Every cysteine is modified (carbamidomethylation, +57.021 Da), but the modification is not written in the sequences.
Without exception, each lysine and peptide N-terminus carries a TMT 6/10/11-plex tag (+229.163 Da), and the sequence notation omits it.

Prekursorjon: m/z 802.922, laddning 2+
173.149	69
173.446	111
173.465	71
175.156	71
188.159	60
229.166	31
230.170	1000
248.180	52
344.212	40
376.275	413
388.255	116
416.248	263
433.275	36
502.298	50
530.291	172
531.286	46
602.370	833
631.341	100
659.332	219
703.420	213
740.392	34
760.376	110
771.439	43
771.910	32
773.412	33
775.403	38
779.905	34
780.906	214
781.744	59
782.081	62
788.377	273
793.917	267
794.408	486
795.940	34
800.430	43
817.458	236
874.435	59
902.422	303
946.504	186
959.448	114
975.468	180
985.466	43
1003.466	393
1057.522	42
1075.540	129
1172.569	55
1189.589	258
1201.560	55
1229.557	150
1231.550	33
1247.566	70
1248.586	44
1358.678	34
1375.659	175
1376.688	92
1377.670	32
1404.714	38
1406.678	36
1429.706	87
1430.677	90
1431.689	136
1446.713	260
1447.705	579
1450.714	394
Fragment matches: 376.275 is y1 +K; 602.370 is y3 +PE; 703.420 is y4 +T; 817.458 is y5 +N; 946.504 is y6 +E; 1075.540 is y7 +E; 1189.589 is y8 +N; 416.248 is b1 +W; 530.291 is b2 +N; 659.332 is b3 +E; 788.377 is b4 +E; 902.422 is b5 +N; 1003.466 is b6 +T; 1229.557 is b8 +PE; 800.430 is y5-NH3; 1057.522 is y7-H2O; 1172.569 is y8-NH3; 985.466 is b6-H2O; 388.255 is a1; 502.298 is a2; 631.341 is a3; 760.376 is a4; 975.468 is a6; 1201.560 is a8; 793.917 is precursor-H2O^2+; 794.408 is precursor-NH3^2+; 230.170 is tag ion
ID: WNEENTPEK
Reliability: 99%
Modifications: only the fixed ones
Formula: C65[13C]8H111N15[15N]2O23
Calculated mass: 1603.8248 Da
Backbone bonds with an ion: 7 of 8
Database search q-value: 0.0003

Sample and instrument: In terms of species, the sample is from Arabidopsis thaliana. Conditions of this sample: material: seedling. Digestion: trypsin. The measurements used Q Exactive as the mass spectrometer and HCD for fragmentation.